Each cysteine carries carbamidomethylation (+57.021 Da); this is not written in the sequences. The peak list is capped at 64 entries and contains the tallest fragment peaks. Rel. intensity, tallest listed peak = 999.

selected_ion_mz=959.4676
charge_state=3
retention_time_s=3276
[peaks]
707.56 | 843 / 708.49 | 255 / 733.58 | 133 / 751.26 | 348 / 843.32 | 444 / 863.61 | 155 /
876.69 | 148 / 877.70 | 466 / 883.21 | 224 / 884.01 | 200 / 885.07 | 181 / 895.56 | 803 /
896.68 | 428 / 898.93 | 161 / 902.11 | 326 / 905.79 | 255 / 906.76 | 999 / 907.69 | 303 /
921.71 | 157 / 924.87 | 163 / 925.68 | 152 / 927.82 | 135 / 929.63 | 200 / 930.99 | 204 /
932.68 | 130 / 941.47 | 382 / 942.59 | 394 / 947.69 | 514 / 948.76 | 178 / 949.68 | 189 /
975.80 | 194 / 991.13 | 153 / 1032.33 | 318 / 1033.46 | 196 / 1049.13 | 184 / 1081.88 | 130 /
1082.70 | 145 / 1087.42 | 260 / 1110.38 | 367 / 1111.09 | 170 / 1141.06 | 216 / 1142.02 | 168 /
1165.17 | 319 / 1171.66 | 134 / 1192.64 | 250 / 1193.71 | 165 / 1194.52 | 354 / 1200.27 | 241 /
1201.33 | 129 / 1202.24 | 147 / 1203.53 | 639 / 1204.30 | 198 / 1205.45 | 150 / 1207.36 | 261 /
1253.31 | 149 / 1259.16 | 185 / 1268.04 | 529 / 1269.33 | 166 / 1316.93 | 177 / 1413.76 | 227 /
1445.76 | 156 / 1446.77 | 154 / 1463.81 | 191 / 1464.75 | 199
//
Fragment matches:
m/z 1413.76: y13
m/z 707.56: y13++
m/z 751.26: y14++
m/z 843.32: y16++
m/z 906.76: y17++
m/z 975.80: y18++
m/z 1032.33: y19++
m/z 1081.88: y20++
m/z 1110.38: y21++
m/z 1203.53: y22++
m/z 1268.04: y23++
m/z 921.71: y25+++
m/z 1192.64: b10
m/z 1463.81: b13
m/z 1253.31: b23++
m/z 1193.71: b10 13C
m/z 1464.75: b13 13C
Likeliest peptide: NDIEWGVLHQPSSPPAGSEESTWKPK (probable)
Mods: none; Formula: C128H190N34O42; Matched intensity: 36%; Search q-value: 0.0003; Protein: Mid1-interacting protein 1 (Mid1ip1, Q9CQ20); Protein positions: 98-123; Measured neutral mass: 2875.381 Da

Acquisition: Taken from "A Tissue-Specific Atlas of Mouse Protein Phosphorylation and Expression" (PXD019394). Biological source: Mus musculus. Sample conditions: run type: fraction series; material: brain; extract: whole proteome, in-gel tryptic digest; fraction: 11. Proteins were cut into peptides with trypsin. The spectra come from LTQ Orbitrap, and fragmentation was by CID. Expect fragment mass errors of up to 0.5 m/z.